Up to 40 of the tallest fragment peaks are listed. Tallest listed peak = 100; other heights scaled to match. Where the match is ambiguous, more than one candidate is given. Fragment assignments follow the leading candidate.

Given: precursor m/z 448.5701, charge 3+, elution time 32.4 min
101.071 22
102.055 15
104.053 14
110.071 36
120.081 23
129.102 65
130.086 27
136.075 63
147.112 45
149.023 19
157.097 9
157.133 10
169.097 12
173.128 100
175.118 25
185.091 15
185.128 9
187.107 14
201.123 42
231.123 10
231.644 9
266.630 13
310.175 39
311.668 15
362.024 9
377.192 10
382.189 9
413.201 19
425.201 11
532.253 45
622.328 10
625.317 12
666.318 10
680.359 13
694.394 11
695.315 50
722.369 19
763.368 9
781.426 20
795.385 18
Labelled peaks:
147.11: y(1)
310.18: y(2)
425.20: y(3)
625.32: y(5)
722.37: y(6)
622.33: b(5)
311.67: b(5)++
129.10: y(1)-H2O
130.09: y(1)-NH3
377.19: b(3)-NH3
413.20: LDPS internal
101.07: Imm-Q
110.07: Imm-H
136.08: Imm-Y
Candidates, best first:
* KHQLDPSIDYK (prob. 0.99)
Modifications: none; Mass error: +0.3 ppm; Cleavages seen: 5 of 10; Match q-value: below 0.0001; From protein: POF1B helix-loop-helix domain-containing protein (pof1b, A0A671VND1); Protein's organism: Sparus aurata; Order not fixed by the main ion series: K1-D5, S7-I8

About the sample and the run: Species of origin: Sparus aurata. Conditions of this sample: material: skin mucus; treatment: hypoxia. The protein sample was treated with trypsin for digestion. Acquisition was done on Q Exactive.